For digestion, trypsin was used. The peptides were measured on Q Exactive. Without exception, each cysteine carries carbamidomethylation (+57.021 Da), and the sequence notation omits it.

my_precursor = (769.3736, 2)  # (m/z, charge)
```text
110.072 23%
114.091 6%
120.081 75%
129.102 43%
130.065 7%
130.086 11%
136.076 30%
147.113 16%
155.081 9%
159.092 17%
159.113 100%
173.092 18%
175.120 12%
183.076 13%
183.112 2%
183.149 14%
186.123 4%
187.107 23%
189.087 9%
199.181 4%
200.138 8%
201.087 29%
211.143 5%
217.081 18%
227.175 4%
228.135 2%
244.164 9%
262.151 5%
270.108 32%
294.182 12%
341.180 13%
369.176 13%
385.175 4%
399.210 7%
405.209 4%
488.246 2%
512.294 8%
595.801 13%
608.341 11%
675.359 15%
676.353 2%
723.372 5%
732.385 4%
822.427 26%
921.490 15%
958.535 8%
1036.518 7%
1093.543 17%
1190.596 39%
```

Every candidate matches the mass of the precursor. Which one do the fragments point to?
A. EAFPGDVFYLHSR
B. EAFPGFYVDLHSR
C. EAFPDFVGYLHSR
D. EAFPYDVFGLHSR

A
How many b and y ions does each candidate match? 12 for A, 9 for B, 10 for C and 8 for D.

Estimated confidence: confident
Interpreted peaks: 110.07 [imm(H)], 120.08 [imm(F)], 136.08 [imm(Y)], 155.08 [int PG], 173.09 [a2], 175.12 [y1], 183.08 [b2-H2O], 201.09 [b2], 262.15 [y2], 270.11 [int PGD], 369.18 [int PGDV], 399.21 [y3], 512.29 [y4], 595.80 [y10^2], 675.36 [y5], 822.43 [y6], 921.49 [y7], 1036.52 [y8], 1093.54 [y9], 1190.60 [y10]